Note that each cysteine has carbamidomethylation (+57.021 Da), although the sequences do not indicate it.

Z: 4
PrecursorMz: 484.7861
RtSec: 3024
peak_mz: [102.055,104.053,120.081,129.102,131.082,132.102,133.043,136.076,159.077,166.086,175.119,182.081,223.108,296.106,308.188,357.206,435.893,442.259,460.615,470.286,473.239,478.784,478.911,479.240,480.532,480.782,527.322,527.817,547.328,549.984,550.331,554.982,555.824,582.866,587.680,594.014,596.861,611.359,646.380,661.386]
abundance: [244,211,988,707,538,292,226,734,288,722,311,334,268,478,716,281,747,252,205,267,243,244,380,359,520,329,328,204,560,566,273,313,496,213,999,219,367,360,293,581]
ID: SAIRERLGPLVEQGRVR (very strong)
Elemental formula: C82H146N30O24
Calculated mass: 1935.1126 Da
Protein: Apolipoprotein E (APOE, P02649)
Position in protein: 193-209
Organism: Homo sapiens
Peak assignments:
- 102.06: immonium E
- 131.08: a2
- 159.08: b2
- 175.12: y1
- 308.19: y5 2+
- 357.21: b6 2+
- 442.26: b8 2+
- 460.62: y12 3+
- 470.29: y4-NH3
- 478.78: y8 2+
- 480.53: precursor-NH3 4+
- 480.78: precursor-NH3 4+ isotope
- 547.33: b10 2+
- 554.98: b15 3+
- 555.82: y10 2+
- 596.86: b11 2+
- 661.39: b12 2+

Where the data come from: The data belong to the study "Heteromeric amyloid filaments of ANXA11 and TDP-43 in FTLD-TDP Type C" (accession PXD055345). Species of origin: Homo sapiens. Recorded for this sample: material: prefrontal cortex, sarkosyl-insoluble filament extract; clinical group: FTLD-TDP type C; extract: sarkosyl-insoluble, chymotrypsin digest; fraction: 2. Digest: chymotrypsin. Acquired on Q Exactive Plus with HCD.